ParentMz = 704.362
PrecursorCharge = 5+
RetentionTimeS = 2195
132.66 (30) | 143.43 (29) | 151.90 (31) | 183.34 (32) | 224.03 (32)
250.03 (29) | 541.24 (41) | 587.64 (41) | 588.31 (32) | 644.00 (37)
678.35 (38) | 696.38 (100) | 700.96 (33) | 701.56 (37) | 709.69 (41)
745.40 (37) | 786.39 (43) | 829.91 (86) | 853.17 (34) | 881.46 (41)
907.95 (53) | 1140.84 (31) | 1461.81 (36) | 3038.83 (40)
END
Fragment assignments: 786.39 is y14^2+, 829.91 is y15^2+, 907.95 is y17^2+, 709.69 is y20^3+, 541.24 is b5, 696.38 is b12^2+, 587.64 is b16^3+, 700.96 is p-NH3^5+
Matches:
1) DGRPDKRKSHTLPSQGVSSSHDRPTLSESRTV (tentative)
Neutral mass: 3516.774 Da

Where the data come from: Source species: Trichoplusia ni. Human UBR4/KCMF1/CALM1 E4 ubiquitin ligase complexes (wild type and deletions of the KCMF1 ZZ-DZB domain, the UBR4 BS2 domain or the UBR4 UBL domain) were purified from insect cells. LC-MS identified insect proteins that copurify with the complexes, looking for proteins lost on domain deletion. Digests with three proteases were used to map the native N-termini of the copurified proteins. Each run is a combined search result covering several complex variants. The sample: strain: High Five cells; material: purified recombinant human UBR4/KCMF1/CALM1 complex with copurified insect proteins; extract: HisTrap affinity and size-exclusion purification. The digesting enzyme was Asp-N. Fragmentation: HCD; instrument: Orbitrap Exploris 480.